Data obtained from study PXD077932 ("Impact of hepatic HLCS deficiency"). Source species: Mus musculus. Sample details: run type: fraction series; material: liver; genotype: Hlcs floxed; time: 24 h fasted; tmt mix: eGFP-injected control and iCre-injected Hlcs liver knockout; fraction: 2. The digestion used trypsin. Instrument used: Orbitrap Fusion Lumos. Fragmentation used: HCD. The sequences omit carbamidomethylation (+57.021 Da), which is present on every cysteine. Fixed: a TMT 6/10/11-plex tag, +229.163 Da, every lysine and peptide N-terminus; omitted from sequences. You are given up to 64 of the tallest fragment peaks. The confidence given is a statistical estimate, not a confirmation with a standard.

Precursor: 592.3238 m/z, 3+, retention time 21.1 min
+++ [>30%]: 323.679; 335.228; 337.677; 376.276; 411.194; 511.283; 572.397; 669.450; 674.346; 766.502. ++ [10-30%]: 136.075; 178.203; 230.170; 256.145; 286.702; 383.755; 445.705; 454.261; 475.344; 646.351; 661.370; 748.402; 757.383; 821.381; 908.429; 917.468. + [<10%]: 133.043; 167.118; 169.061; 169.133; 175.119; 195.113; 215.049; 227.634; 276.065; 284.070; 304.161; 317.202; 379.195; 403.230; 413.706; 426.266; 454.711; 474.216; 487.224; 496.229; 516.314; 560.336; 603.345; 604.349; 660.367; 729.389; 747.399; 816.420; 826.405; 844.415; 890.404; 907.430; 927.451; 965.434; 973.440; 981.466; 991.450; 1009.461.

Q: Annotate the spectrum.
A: [(136.075, "imm(Y)"), (167.118, "internal-PP-CO"), (195.113, "internal-PP"), (227.634, "b2(2+)"), (230.170, "cleaved tag"), (256.145, "b3(2+)"), (286.702, "y3(2+)"), (317.202, "b1"), (335.228, "y4(2+)"), (337.677, "b4(2+)"), (376.276, "y1"), (383.755, "y5(2+)"), (411.194, "b5(2+)"), (426.266, "a2"), (445.705, "b6-H2O(2+)"), (454.261, "b2"), (454.711, "b6(2+)"), (475.344, "y2"), (496.229, "b7-H2O(2+)"), (511.283, "b3"), (572.397, "y3"), (646.351, "a4"), (669.450, "y4"), (674.346, "b4"), (757.383, "b5-CH4SO"), (766.502, "y5"), (821.381, "b5"), (844.415, "b6-CH4SO"), (890.404, "b6-H2O"), (981.466, "a7"), (991.450, "b7-H2O"), (1009.461, "b7")]

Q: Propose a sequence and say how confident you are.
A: SHGYM(+15.99)STPPPVK (99%)